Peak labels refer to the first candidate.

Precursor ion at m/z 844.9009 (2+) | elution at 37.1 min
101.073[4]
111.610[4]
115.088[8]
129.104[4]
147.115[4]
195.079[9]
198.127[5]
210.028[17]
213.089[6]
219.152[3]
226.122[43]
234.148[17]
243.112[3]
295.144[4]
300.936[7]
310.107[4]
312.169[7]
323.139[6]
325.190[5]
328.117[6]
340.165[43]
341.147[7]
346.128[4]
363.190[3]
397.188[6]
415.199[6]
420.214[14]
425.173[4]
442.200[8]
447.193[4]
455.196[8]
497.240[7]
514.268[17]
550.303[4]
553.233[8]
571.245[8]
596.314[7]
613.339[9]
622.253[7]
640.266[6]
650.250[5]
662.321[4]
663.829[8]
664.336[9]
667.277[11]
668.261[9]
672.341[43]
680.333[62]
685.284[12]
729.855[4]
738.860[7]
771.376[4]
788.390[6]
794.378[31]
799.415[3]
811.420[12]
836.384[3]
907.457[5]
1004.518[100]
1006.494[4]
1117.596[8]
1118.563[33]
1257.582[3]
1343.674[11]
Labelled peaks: {"y1 +K": 147.115, "y2 +S": 234.148, "y3 +E": 363.190, "y4 +G": 420.214, "y6 +PY": 680.333, "y7 +N": 794.378, "y8 +I": 907.457, "y9 +P": 1004.518, "y10 +N": 1118.563, "y12 +PQ": 1343.674, "y12^2": 672.341, "y13^2 +D": 729.855, "b3 +ETD": 346.128, "b5 +PQ": 571.245, "b6 +N": 685.284, "y1-H2O": 129.104, "y6-H2O": 662.321, "y12-NH3^2": 663.829, "y14-H2O^2": 771.376, "b2-H2O": 213.089, "b3-H2O": 328.117, "b4-H2O": 425.173, "b5-H2O": 553.233, "b6-H2O": 667.277, "b6-NH3": 668.261, "parent-NH3^2": 836.384, "internal PQ-CO": 198.127, "internal PQ": 226.122, "internal QN": 243.112, "internal NPI": 325.190, "internal PQN": 340.165, "internal DPQ": 341.147, "internal TDPQ": 442.200, "internal PYGE": 447.193, "internal DPQN": 455.196, "internal PQNPI": 550.303, "Imm-Q": 101.073, "y12-NH3^2 M+1": 664.336}
Peptide candidates: {"ETDPQNPINPYGESK": 0.99}
Intensity explained: 75%; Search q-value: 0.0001; Observed mass: 1687.787 Da

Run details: Sample conditions: material: bacterial cells; medium: meat simulation medium; time: exponential growth phase. The enzyme used for digestion was trypsin. Instrument = Q Exactive HF-X; fragmentation = HCD.